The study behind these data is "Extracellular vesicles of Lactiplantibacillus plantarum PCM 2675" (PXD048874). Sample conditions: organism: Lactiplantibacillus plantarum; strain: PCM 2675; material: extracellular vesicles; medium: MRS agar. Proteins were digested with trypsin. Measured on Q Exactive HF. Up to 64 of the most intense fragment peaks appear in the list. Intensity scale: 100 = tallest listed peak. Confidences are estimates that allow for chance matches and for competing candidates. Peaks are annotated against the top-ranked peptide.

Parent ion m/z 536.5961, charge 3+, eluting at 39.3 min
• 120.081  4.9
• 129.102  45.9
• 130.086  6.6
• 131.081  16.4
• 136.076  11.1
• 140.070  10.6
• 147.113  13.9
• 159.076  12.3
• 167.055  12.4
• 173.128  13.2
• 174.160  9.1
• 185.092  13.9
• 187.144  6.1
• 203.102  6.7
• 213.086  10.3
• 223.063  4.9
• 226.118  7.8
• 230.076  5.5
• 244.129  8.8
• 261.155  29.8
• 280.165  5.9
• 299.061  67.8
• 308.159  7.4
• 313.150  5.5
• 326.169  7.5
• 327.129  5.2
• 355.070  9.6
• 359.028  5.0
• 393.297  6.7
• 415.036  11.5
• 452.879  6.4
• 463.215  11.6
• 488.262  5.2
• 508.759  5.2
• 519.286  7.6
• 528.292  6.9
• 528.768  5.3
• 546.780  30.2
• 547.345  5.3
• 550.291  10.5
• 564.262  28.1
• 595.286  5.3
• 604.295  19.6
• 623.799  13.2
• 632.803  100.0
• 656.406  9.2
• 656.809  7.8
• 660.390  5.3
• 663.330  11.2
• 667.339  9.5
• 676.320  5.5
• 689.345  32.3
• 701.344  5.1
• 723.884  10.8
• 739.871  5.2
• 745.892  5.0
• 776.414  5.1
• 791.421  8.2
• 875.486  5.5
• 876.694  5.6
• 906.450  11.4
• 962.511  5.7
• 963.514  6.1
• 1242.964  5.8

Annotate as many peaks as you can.
147.113 y1 +K; 261.155 y2 +N; 131.081 y2(2+); 463.215 y4 +SD; 564.262 y5 +T; 663.330 y6 +V; 791.421 y7 +K; 906.450 y8 +D; 546.780 y10(2+) +SV; 604.295 y11(2+) +D; 632.803 y12(2+) +G; 689.345 y13(2+) +L; 739.871 y14(2+) +T; 129.102 y1-H2O; 130.086 y1-NH3; 244.129 y2-NH3; 595.286 y11-H2O(2+); 623.799 y12-H2O(2+); 213.086 b2-H2O; 326.169 b3-H2O; 203.102 a2; 230.076 int DN

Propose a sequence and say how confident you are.
ETLGDSVDKVTSDNK (99%)
Likely interfering peptide: SALYAHSVNDTVTVK [z=3] - 159.076 b2; 547.345 y5; 776.414 y7; 875.486 y8; 962.511 y9